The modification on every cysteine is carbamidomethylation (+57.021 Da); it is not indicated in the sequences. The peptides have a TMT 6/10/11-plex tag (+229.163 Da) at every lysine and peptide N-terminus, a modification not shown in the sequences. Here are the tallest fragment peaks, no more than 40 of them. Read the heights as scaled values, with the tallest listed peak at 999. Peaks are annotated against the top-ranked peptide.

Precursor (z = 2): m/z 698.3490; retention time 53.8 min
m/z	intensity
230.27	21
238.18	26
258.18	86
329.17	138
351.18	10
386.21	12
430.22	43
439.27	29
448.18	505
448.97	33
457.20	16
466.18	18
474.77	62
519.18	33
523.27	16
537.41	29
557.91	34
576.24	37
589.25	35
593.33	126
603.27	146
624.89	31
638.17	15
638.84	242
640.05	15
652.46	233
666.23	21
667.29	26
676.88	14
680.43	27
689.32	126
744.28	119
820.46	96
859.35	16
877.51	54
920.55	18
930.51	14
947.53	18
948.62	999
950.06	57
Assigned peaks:
- y3, 351.18
- y4, 448.18
- y5, 519.18
- y6, 576.24
- y8, 744.28
- b3, 537.41
- b4, 652.46
- b6, 820.46
- b7, 877.51
- b7²⁺, 439.27
- b8, 948.62
- b8²⁺, 474.77
- b10²⁺, 603.27
- b11²⁺, 638.84
- y4-H2O, 430.22
- prec-H2O²⁺, 689.32
Proposed peptide: HVADPAGAPCAT [confident]
PTMs: only the fixed ones | Chemical formula: C56[13C]4H95N16[15N]O19S | Mass error: +1.4 ppm | Explained intensity: 77% | Backbone bonds with an ion: 8 of 11 | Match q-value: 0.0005 | Neutral mass: 1394.683 Da | Specificity: one end was not made by the enzyme | Order taken from the database: H1-A3, P5-A6

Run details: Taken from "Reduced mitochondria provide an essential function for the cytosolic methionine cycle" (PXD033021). Material from Paratrimastix pyriformis was analysed. The sample: material: cells; tmt channels: differential centrifugation subcellular fractions (LOPIT). Protease for the digest: trypsin. Mass spectrometer: Orbitrap Fusion. Fragmentation method: CID. Expect fragment mass errors of up to 0.5 m/z.